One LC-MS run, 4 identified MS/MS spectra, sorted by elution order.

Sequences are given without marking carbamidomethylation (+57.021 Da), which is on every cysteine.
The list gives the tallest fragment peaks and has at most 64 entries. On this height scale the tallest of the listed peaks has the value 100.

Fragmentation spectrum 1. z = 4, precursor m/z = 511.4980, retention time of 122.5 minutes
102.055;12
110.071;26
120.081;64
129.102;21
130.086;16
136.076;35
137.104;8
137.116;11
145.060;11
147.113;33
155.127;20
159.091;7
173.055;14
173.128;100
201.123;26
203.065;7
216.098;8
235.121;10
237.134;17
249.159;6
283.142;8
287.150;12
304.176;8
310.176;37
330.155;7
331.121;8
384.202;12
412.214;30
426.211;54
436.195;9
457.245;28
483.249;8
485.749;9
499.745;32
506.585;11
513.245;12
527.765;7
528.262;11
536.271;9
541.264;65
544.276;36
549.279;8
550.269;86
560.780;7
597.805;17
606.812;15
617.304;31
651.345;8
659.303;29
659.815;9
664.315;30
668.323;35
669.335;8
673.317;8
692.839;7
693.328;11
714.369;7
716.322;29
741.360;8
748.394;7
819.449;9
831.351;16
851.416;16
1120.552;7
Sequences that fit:
- FRPSEPHFTLDGN(+0.98)SFYK [0.99]
Ions assigned: {"550.27": "b9^2", "541.26": "b9-H2O^2", "120.08": "imm(F)", "426.21": "b7^2", "310.18": "y2", "544.28": "y4", "136.08": "imm(Y)", "147.11": "y1", "499.75": "b8^2", "617.30": "b5", "716.32": "y6", "659.30": "y5", "457.25": "y3", "110.07": "imm(H)", "129.10": "y1-H2O", "597.81": "b10-H2O^2", "831.35": "y7", "851.42": "b7", "130.09": "y1-NH3", "606.81": "b10^2", "173.06": "int DG", "384.20": "b3-NH3", "102.06": "imm(E)", "287.15": "b2-NH3", "145.06": "int DG-CO", "235.12": "int PH", "304.18": "b2", "692.84": "b12^2", "330.16": "y5^2", "203.07": "int N(+0.98)S"}

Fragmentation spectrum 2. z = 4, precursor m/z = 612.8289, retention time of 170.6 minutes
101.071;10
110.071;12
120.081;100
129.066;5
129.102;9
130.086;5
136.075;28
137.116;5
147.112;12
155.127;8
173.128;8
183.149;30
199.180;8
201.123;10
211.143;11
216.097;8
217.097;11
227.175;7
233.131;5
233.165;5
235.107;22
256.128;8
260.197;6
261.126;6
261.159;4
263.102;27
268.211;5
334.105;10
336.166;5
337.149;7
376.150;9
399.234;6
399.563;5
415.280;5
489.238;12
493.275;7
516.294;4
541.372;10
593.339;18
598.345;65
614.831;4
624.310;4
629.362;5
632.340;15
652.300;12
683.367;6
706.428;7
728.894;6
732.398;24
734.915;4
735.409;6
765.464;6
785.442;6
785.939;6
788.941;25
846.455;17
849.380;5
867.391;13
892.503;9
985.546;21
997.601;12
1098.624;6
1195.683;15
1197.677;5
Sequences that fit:
- M(+15.99)LDLYSQISSVPIGYSHPALLK [0.99]
Ions assigned: {"598.35": "y11^2", "136.08": "imm(Y)", "985.55": "y9", "1195.68": "y11", "867.39": "b7", "652.30": "b5", "489.24": "b4", "147.11": "y1", "110.07": "imm(H)", "541.37": "y5", "101.07": "imm(Q)", "376.15": "b3", "129.10": "y1-H2O", "493.28": "y9^2", "261.13": "b2", "399.23": "y11^3", "260.20": "y2", "765.46": "y7", "1098.62": "y10", "130.09": "y1-NH3", "849.38": "b7-H2O", "233.13": "a2", "734.92": "y14^2"}

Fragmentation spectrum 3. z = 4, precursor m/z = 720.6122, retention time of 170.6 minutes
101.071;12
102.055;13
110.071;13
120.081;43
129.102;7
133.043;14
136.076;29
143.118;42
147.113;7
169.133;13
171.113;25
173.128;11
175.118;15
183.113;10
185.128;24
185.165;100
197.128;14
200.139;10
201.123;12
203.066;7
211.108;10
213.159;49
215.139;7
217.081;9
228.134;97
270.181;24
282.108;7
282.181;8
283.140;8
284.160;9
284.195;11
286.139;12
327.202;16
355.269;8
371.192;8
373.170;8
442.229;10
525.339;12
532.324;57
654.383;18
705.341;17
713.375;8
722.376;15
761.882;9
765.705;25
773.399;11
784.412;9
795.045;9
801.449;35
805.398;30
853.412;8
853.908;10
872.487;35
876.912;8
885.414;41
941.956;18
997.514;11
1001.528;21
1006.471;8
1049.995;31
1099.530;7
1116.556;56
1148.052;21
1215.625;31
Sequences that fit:
- VLGIDSPVSELCSLNINM(+15.99)HHDPFLR [0.99]
Ions assigned: {"185.17": "a2", "228.13": "int LN", "532.32": "y4", "213.16": "b2", "120.08": "imm(F)", "143.12": "int LG-CO", "885.41": "y14^2", "1050.00": "y17^2", "805.40": "y13^2", "765.71": "y19^3", "171.11": "int LG", "270.18": "b3", "1148.05": "y19^2", "941.96": "y15^2", "705.34": "y11^2", "175.12": "y1", "197.13": "int PV", "133.04": "imm(C(cam))", "169.13": "int PV-CO", "102.06": "imm(E)", "110.07": "imm(H)", "286.14": "int GID", "201.12": "int SL", "773.40": "y13-CH4SO^2", "173.13": "int SL-CO", "997.51": "b10", "284.20": "int LGI", "183.11": "int SL-H2O", "200.14": "int LN-CO", "853.91": "y14-CH4SO^2+i", "761.88": "y12^2", "217.08": "int SE", "284.16": "int SPV", "784.41": "y6", "853.41": "y14-CH4SO^2", "373.17": "int GIDS", "1006.47": "y16^2", "371.19": "int SPVS", "203.07": "int DS", "1099.53": "y18^2"}

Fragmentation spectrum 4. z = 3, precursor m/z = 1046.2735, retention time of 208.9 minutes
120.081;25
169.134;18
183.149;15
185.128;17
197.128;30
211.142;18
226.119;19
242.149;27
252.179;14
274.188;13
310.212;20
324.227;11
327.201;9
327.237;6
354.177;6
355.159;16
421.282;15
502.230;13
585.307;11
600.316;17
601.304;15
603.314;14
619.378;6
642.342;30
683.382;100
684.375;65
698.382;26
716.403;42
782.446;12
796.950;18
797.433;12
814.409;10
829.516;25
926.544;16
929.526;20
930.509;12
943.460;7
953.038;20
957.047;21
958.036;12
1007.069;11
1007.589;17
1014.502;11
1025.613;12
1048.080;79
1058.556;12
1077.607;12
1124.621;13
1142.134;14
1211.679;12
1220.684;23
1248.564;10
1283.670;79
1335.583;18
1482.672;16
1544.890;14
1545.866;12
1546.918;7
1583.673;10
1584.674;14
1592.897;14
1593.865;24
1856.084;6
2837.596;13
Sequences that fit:
- FSSAPLIPLPTPPIIPVLPQQ(+0.98)FVPPTNVR [0.85]
- anything else [0.15]
Ions assigned: {"683.38": "y6", "1283.67": "y11", "716.40": "b7", "642.34": "y11^2", "698.38": "b7-H2O", "120.08": "imm(F)", "929.53": "y8", "310.21": "int IPV", "796.95": "y14^2", "926.54": "b9", "355.16": "int PQQ(+0.98)", "421.28": "int PLIP", "1592.90": "y14", "603.31": "b6", "1544.89": "b15", "274.19": "y2", "1124.62": "b11", "502.23": "int PQQ(+0.98)F", "782.45": "y7", "1058.56": "y9", "1007.07": "y18^2", "585.31": "b6-H2O", "324.23": "int PLI", "619.38": "int PTPPII"}

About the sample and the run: The material is from Homo sapiens. Sample conditions: material: prostate tissue (FFPE radical prostatectomy); extract: whole cell protein extract, SAX fractionated; method: Super-SILAC spike-in reference, Q Exactive. The peptides result from digestion with trypsin. The peptide ions were fragmented by HCD.